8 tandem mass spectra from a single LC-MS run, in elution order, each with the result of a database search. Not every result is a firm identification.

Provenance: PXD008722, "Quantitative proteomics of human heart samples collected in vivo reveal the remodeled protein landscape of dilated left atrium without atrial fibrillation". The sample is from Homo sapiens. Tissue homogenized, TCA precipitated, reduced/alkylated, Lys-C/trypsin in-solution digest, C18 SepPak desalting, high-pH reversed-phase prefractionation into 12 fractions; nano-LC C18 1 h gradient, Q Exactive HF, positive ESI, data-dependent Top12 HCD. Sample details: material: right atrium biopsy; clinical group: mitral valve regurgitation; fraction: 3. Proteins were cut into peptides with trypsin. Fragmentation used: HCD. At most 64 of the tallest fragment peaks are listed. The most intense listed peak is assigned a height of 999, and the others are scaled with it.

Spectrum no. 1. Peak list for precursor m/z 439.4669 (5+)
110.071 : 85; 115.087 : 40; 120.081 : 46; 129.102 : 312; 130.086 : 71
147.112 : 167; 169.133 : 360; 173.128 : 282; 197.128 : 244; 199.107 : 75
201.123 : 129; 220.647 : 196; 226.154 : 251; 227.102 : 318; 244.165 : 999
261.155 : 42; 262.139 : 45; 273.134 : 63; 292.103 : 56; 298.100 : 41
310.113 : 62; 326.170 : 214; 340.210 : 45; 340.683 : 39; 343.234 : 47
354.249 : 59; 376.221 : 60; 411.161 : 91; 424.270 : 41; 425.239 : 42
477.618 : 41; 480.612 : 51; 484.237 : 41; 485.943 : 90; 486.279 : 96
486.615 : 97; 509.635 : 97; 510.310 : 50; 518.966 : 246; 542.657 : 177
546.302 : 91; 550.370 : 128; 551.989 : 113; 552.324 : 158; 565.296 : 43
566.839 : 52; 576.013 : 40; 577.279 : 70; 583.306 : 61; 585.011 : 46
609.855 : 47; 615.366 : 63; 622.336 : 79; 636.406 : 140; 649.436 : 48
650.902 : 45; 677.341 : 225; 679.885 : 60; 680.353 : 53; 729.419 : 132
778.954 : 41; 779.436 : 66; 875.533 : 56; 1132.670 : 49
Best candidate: VPEVPKKPVPEEKVPVPVPK isolated at M+1
Assignment confidence: confident
Lower-ranked matches: none in contention
PTMs: none
Formula: C104H174N24O27
Intensity explained: 60%
Backbone bonds with an ion: 12 of 19
Source protein: Titin (TTN, Q8WZ42)
Order not fixed by the main ion series: V1-P2, P5-P8, P10-K13
Ions assigned: 147.112 = y1, 244.165 = y2, 343.234 = y3, 220.647 = y4^2, 636.406 = y6, 609.855 = y11^2, 197.128 = b2, 326.170 = b3, 425.239 = b4, 875.533 = b8, 729.419 = b13^2, 486.615 = b13^3, 778.954 = b14^2, 551.989 = b15^3, 585.011 = b16^3, 129.102 = y1-18, 130.086 = y1-17, 226.154 = y2-18, 552.324 = y10-18^2, 169.133 = a2, 199.107 = int(PE-28), 227.102 = int(PE), 354.249 = int(PKK), 484.237 = int(PEEK), 550.370 = int(PKKPV), 583.306 = int(PEEKV)

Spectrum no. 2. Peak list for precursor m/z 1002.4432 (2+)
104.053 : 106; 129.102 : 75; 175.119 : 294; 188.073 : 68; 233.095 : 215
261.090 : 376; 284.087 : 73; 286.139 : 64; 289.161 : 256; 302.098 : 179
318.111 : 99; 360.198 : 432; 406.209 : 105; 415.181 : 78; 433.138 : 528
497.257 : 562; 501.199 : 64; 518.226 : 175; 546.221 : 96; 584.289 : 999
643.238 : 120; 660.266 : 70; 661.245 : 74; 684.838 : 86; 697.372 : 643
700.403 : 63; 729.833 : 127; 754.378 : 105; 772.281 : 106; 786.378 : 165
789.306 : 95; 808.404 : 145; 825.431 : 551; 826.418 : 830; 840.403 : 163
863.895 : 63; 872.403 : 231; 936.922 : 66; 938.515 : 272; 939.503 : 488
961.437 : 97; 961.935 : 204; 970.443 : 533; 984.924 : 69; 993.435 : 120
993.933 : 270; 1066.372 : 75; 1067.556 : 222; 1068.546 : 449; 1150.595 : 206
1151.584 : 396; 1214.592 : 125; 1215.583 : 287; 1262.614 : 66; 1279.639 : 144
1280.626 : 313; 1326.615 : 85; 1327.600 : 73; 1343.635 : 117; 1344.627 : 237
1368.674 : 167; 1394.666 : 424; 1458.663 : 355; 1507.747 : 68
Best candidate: MEGDLN[Deamidated]EM[Oxidation]EIQLSHANR
Assignment confidence: tentative
Lower-ranked matches: MEGDLNEM[Oxidation]EIQ[Deamidated]LSHANR - doubtful
Ions assigned (top candidate): 175.119 = y1, 289.161 = y2, 360.198 = y3, 497.257 = y4, 584.289 = y5, 697.372 = y6, 825.431 = y7, 938.515 = y8, 1067.556 = y9, 1214.592 = y10, 1343.635 = y11, 1458.663 = y12, 729.833 = y12^2, 786.378 = y13^2, 872.403 = y15^2, 936.922 = y16^2, 261.090 = b2, 318.111 = b3, 433.138 = b4, 546.221 = b5, 661.245 = b6, 1066.372 = b9, 808.404 = y7-17, 1150.595 = y10-64, 1279.639 = y11-64, 1326.615 = y11-17, 1394.666 = y12-64, 1507.747 = y13-64, 754.378 = y13-64^2, 840.403 = y15-64^2, 863.895 = y15-17^2, 643.238 = b6-18, 772.281 = b7-18, 233.095 = a2, 518.226 = a5, 970.443 = p-64^2, 993.435 = p-18^2, 993.933 = p-17^2, 284.087 = int(EGD-18), 286.139 = int(GDL), 302.098 = int(EGD), 415.181 = int(EGDL), 104.053 = imm(M)

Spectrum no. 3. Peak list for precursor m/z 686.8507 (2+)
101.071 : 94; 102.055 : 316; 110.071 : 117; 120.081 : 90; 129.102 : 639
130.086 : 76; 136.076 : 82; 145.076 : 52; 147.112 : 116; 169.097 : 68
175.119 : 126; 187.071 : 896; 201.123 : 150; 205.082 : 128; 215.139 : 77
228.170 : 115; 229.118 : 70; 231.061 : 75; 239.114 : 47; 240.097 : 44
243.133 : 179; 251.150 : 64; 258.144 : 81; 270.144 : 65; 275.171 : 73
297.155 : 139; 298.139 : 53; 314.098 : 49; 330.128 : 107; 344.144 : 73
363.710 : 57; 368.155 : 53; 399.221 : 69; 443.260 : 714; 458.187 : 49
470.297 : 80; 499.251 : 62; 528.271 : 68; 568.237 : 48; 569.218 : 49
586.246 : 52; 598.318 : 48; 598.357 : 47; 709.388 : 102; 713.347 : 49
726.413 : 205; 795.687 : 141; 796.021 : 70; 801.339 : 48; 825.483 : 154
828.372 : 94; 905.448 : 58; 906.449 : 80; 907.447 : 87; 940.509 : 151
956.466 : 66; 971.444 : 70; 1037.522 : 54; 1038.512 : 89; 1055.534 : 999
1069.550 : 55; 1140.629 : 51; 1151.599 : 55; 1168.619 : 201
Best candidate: VKLEQQVDDLEG
Assignment confidence: confident
Lower-ranked matches: none in contention
PTMs: none
Formula: C58H97N15O23
Intensity explained: 49%
Backbone bonds with an ion: 8 of 11
Order not fixed by the main ion series: V1-K2, L3-E4, E11-G12
Ions assigned: 205.082 = y2, 228.170 = b2, 470.297 = b4, 598.357 = b5, 726.413 = b6, 363.710 = b6^2, 825.483 = b7, 940.509 = b8, 1055.534 = b9, 528.271 = b9^2, 1168.619 = b10, 187.071 = y2-18, 709.388 = b6-17, 1037.522 = b9-18, 1038.512 = b9-17, 1151.599 = b10-17, 1140.629 = a10, 330.128 = int(VDD), 344.144 = int(DDL), 458.187 = int(QVDD), 499.251 = int(LEQQ), 101.071 = imm(Q), 102.055 = imm(E)

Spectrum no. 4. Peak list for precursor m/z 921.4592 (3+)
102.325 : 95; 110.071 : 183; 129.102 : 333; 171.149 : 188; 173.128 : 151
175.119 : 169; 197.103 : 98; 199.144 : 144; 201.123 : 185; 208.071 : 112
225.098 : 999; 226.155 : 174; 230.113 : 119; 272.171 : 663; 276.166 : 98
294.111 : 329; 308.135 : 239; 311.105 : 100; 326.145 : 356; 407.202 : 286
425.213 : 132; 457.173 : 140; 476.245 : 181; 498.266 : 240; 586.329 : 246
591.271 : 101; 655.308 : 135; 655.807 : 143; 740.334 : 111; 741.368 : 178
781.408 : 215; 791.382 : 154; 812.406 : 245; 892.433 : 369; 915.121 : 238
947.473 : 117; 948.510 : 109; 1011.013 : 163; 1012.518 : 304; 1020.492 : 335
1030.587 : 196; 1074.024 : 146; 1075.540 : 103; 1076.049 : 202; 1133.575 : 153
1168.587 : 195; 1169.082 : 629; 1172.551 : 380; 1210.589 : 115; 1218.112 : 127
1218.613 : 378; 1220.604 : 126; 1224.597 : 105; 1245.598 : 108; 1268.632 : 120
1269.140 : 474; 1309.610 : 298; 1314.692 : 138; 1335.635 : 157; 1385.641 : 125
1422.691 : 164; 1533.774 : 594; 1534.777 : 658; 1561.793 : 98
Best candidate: SHTVWEKENVKLHC[Carbamidomethyl]SIAGWPEPR isolated at M+2
Assignment confidence: fairly confident
Lower-ranked matches: none in contention
PTMs: carbamidomethylation on C14
Formula: C123H186N36O35S
Intensity explained: 66%
Backbone bonds with an ion: 15 of 22
Source protein: Myomesin-1 (MYOM1, P52179)
Order not fixed by the main ion series: S1-H2, K7-V10, S15-I16, G18-W19, P20-E21
Ions assigned: 175.119 = y1, 272.171 = y2, 498.266 = y4, 741.368 = y6, 812.406 = y7, 1012.518 = y9, 1172.551 = y10, 1309.610 = y11, 655.308 = y11^2, 1422.691 = y12, 1011.013 = y17^2, 1075.540 = y18^2, 1168.587 = y19^2, 1218.112 = y20^2, 1268.632 = y21^2, 225.098 = b2, 326.145 = b3, 425.213 = b4, 740.334 = b6, 1210.589 = b10, 1533.774 = y13-17, 308.135 = b3-18, 407.202 = b4-18, 197.103 = a2, 915.121 = p-17^3, 173.128 = int(TV-28), 201.123 = int(TV), 110.071 = imm(H), 655.807 = y11^2 M+1, 1076.049 = y18^2 M+1, 1169.082 = y19^2 M+1, 1218.613 = y20^2 M+1, 1269.140 = y21^2 M+1, 1534.777 = y13-17 M+1

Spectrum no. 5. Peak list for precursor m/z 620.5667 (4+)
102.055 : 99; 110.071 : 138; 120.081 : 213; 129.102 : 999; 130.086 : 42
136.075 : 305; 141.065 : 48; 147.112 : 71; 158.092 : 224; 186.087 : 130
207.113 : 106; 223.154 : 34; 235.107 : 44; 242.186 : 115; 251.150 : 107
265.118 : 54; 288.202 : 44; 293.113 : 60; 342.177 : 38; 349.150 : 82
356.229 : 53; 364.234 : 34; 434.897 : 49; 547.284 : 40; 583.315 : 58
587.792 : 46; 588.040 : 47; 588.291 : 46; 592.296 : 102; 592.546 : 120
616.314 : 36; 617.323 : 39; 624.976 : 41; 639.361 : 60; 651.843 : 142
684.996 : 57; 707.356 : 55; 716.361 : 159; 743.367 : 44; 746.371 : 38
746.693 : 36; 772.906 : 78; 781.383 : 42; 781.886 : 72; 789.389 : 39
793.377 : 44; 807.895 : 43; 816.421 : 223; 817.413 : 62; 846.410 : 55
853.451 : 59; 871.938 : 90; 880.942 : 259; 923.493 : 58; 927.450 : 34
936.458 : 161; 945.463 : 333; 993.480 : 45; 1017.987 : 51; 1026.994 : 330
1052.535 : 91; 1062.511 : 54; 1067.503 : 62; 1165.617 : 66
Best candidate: LHIQFFEADEQHKHVEAELR isolated at M+3
Assignment confidence: fairly confident
Lower-ranked matches: none in contention
PTMs: none
Formula: C111H166N32O33
Intensity explained: 18%
Backbone bonds with an ion: 7 of 19
Source protein: Protein phosphatase 1 regulatory subunit 21 (PPP1R21, Q6ZMI0)
Order not fixed by the main ion series: L1-H2, Q4-F5, F6-E7, A8-K13, H14-V15, E16-E18, L19-R20
Ions assigned: 288.202 = y2, 617.323 = y5, 853.451 = y7, 781.383 = y13^2, 251.150 = b2, 364.234 = b3, 639.361 = b5, 158.092 = y1-17, 223.154 = a2, 102.055 = imm(E), 110.071 = imm(H), 120.081 = imm(F), 781.886 = y13^2 M+1

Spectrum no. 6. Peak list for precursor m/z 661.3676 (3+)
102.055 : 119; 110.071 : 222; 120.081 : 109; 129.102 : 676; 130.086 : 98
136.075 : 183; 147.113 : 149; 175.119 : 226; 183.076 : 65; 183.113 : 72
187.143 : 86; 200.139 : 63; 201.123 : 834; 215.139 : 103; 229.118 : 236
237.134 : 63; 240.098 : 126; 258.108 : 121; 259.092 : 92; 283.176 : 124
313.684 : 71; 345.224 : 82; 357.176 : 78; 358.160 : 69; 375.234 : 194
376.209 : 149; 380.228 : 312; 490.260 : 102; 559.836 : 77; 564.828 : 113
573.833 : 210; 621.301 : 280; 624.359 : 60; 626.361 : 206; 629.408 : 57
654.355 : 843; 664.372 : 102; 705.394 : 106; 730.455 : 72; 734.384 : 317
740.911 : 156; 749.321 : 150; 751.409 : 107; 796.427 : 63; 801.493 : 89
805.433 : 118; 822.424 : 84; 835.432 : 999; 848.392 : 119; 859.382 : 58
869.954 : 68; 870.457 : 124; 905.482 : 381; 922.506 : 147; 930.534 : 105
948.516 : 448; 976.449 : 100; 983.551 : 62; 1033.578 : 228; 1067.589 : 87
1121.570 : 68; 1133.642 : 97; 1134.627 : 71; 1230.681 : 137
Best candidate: ASERPLPPGKITLMDVTR isolated at M+1
Assignment confidence: confident
Lower-ranked matches: none in contention
PTMs: none
Formula: C86H149N25O26S
Intensity explained: 60%
Backbone bonds with an ion: 11 of 17
Source protein: Titin (TTN, Q8WZ42)
Order not fixed by the main ion series: A1-L6, V16-T17
Ions assigned: 175.119 = y1, 375.234 = y3, 490.260 = y4, 621.301 = y5, 734.384 = y6, 835.432 = y7, 948.516 = y8, 1133.642 = y10, 1230.681 = y11, 664.372 = y12^2, 654.355 = b6, 751.409 = b7, 376.209 = b7^2, 905.482 = b9, 1033.578 = b10, 573.833 = b11^2, 624.359 = b12^2, 564.828 = b11-18^2, 626.361 = a6, 183.113 = int(VT-18), 187.143 = int(IT-28), 201.123 = int(VT), 215.139 = int(IT), 283.176 = int(PGK), 380.228 = int(PPGK), 102.055 = imm(E)

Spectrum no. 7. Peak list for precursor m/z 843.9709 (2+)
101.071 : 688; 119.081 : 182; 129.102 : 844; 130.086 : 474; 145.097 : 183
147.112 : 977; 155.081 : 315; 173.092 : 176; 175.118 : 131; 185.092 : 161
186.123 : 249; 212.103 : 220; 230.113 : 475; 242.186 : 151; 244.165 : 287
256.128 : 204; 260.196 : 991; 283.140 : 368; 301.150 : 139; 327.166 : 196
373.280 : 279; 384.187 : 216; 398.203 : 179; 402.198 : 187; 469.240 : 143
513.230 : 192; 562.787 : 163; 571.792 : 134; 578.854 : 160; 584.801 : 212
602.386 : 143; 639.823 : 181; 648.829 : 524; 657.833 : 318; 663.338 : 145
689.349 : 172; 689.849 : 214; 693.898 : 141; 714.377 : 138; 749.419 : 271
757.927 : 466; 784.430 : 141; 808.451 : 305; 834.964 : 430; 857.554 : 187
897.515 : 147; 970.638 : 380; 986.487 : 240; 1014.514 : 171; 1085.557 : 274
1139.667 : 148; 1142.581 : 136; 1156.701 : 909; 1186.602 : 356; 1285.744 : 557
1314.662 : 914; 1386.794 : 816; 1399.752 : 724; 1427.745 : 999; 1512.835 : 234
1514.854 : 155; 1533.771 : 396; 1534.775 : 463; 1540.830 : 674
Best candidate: ATQTEGELRVTQILK
Assignment confidence: confident
Lower-ranked matches: none in contention
PTMs: none
Formula: C72H127N21O25
Intensity explained: 81%
Backbone bonds with an ion: 13 of 14
Source protein: BolA-like protein 3 (BOLA3, Q53S33)
Order not fixed by the main ion series: G6-E7
Ions assigned: 147.112 = y1, 260.196 = y2, 373.280 = y3, 602.386 = y5, 857.554 = y7, 970.638 = y8, 1156.701 = y10, 578.854 = y10^2, 1285.744 = y11, 1386.794 = y12, 693.898 = y12^2, 1514.854 = y13, 757.927 = y13^2, 808.451 = y14^2, 173.092 = b2, 301.150 = b3, 402.198 = b4, 986.487 = b9, 1085.557 = b10, 1186.602 = b11, 1314.662 = b12, 657.833 = b12^2, 1427.745 = b13, 714.377 = b13^2, 1540.830 = b14, 129.102 = y1-18, 130.086 = y1-17, 242.186 = y2-18, 1139.667 = y10-17, 749.419 = y13-17^2, 155.081 = b2-18, 283.140 = b3-18, 384.187 = b4-18, 513.230 = b5-18, 584.801 = b11-18^2, 648.829 = b12-18^2, 145.097 = a2, 1399.752 = a13, 1512.835 = a14, 834.964 = p-18^2, 212.103 = int(TQ-18), 230.113 = int(TQ), 101.071 = imm(Q)

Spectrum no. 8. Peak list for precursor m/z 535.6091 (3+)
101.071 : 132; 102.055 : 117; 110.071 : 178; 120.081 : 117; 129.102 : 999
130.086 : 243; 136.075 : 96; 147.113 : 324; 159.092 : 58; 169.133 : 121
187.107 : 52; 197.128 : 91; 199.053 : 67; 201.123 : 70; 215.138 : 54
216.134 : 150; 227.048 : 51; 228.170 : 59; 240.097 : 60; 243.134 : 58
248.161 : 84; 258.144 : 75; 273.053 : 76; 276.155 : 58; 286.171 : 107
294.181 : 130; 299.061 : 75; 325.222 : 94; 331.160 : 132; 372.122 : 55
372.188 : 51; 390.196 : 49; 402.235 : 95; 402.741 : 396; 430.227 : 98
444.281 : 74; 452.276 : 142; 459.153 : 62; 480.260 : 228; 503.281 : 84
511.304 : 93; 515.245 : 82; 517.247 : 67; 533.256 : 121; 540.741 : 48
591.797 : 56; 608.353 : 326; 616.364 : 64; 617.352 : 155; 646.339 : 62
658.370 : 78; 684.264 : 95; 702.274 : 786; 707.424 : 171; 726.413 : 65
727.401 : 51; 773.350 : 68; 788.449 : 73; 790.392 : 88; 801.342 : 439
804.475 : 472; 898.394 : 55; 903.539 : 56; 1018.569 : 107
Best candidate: C[Pyro-carbamidomethyl]EVSKDVPVKWFK
Assignment confidence: leaning
Lower-ranked matches: none in contention
Ions assigned: 147.113 = y1, 294.181 = y2, 480.260 = y3, 608.353 = y4, 707.424 = y5, 804.475 = y6, 402.741 = y6^2, 903.539 = y7, 452.276 = y7^2, 1018.569 = y8, 617.352 = y10^2, 273.053 = b2, 372.122 = b3, 459.153 = b4, 702.274 = b6, 801.342 = b7, 898.394 = b8, 129.102 = y1-18, 130.086 = y1-17, 658.370 = y11-17^2, 684.264 = b6-18, 773.350 = a7, 169.133 = int(VP-28), 187.107 = int(VS), 197.128 = int(VP), 216.134 = int(SK), 228.170 = int(VK), 325.222 = int(PVK), 331.160 = int(SKD), 430.227 = int(VSKD), 511.304 = int(PVKW), 102.055 = imm(E), 120.081 = imm(F), 159.092 = imm(W)